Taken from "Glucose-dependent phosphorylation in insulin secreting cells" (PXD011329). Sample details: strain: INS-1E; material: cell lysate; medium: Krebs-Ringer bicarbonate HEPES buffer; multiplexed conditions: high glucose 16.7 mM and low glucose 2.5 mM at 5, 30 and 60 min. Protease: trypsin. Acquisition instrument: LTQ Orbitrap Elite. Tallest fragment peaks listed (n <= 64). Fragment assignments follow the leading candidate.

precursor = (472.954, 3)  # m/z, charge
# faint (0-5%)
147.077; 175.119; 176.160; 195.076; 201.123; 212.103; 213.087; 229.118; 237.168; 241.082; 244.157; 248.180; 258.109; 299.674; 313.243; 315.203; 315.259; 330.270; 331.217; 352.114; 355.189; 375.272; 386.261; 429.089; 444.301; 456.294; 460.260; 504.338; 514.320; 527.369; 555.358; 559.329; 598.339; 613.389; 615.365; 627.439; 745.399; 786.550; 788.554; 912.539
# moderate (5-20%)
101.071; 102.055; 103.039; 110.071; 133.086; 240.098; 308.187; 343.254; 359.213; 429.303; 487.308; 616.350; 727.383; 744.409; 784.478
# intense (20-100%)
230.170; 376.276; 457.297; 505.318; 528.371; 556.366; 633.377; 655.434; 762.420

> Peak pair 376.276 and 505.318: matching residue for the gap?
The residue matching the gap of 129.042 is glutamate (E), residue mass 129.043.

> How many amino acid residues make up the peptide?
Peptide length = 8 residues.

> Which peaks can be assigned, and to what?
imm(Q) 101.07, imm(E) 102.06, internal VE-CO 201.12, internal VE 229.12, cleaved tag 230.17, internal EQ-H2O 240.10, y2-H2O++ 244.16, internal EQ 258.11, y3-H2O++ 308.19, a1+ 315.26, b1+ 343.25, y1+ 376.28, a2+ 429.30, b2+ 457.30, y2-H2O+ 487.31, y2+ 505.32, a3+ 528.37, b3+ 556.37, y3-H2O+ 615.37, y3-NH3+ 616.35, a4+ 627.44, y3+ 633.38, b4+ 655.43, y4-H2O+ 744.41, y4-NH3+ 745.40, y4+ 762.42, b5+ 784.48, b6+ 912.54

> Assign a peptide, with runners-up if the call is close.
1. (+229.16)-LNVVEQEK(+229.16)	99%

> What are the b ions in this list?
b1, b2, b3, b4, b5 and b6.

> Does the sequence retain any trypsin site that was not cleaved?
None.

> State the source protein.
Alpha-enolase (Eno1, P04764), residues 82 to 89; the same sequence is also encoded elsewhere (other genes: 4).

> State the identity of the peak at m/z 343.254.
m/z 343.254 is labelled b1+, which refers to the first residue (L), charge 1+.